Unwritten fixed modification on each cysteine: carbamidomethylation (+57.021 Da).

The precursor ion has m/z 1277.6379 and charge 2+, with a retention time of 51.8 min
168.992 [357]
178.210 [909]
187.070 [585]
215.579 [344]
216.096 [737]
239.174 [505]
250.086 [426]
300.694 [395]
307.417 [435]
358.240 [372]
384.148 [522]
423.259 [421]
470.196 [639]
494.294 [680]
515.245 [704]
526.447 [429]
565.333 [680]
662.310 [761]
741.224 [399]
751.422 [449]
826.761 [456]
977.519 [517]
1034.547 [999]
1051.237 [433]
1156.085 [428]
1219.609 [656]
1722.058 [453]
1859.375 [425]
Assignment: DASQLFIFANDLNAGPESVAAYIK, probability 90%
Mods: none
Chemical formula: C116H176N28O37
Calculated mass: 2553.2751 Da
Bond coverage: 10 of 23
Fragment ions:
187.070 b2
216.096 int SQ
384.148 b4-H2O
423.259 y3
494.294 y4
515.245 b5
565.333 y5
662.310 b6
751.422 y7
977.519 y9
1034.547 y10
1219.609 y12

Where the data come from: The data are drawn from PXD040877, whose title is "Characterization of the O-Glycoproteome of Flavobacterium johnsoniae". Taxonomy: Flavobacterium johnsoniae UW101. Sample details: strain: UW101; material: soluble fraction; extract: SDS-PAGE gel bands, trypsin digest. Proteins were cut into peptides with trypsin. MS/MS acquired on Orbitrap Fusion Lumos.